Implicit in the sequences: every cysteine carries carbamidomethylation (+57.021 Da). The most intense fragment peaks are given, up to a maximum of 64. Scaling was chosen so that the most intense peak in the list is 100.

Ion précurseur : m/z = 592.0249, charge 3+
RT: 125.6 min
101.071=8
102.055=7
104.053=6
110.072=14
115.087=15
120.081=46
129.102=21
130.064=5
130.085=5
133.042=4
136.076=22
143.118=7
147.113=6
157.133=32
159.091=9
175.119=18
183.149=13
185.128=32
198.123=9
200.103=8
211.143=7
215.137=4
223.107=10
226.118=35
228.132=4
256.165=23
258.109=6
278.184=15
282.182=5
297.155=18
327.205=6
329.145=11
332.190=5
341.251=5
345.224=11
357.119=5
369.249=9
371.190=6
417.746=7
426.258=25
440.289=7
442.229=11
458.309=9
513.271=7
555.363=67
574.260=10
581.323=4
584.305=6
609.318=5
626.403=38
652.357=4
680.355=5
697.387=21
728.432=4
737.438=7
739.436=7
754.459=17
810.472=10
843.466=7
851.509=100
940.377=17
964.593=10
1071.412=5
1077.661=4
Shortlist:
  ALALAQEILPQAPIAVR (99%)
Chemical formula: C81H140N22O22; Share of listed intensity explained: 68%; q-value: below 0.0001; Protein: Enoyl-CoA hydratase domain-containing protein 2, mitochondrial (Echdc2, Q3TLP5); Protein positions: 228-244
Marked peaks: y8 851.509, y5 555.363, y6 626.403, int PQ 226.118, b2 185.128, a2 157.133, y8 2+ 426.258, b3 256.165, b7 697.387, int PQA 297.155, y1 175.119, y7 754.459, y5 2+ 278.184, int LP-CO 183.149, int LAQE 442.229, int AQE 329.145, y3 345.224, y9 964.593, b8 810.472, b4 369.249, y4 458.309, int PQ-CO 198.123, int AQ 200.103, immonium Q 101.071, b5 440.289, y8-NH3 2+ 417.746, int LP 211.143, immonium E 102.055, int QEI 371.190, int QE 258.109, int API 282.182, b7-NH3 680.355

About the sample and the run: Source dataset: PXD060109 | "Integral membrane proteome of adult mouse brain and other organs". The biological material was derived from Mus musculus. Membrane preparations extracted with 100 mM Na2CO3 pH 11, pellets solubilized in ComplexioLyte91, short SDS-PAGE, in-gel tryptic digestion; nanoLC C18 reversed-phase, LTQ Orbitrap XL (also Q Exactive HF-X), label-free quantification. Recorded for this sample: genotype: wild type; material: kidney; extract: integral membrane fraction (carbonate-extracted); time: adult. Protease for the digest: trypsin.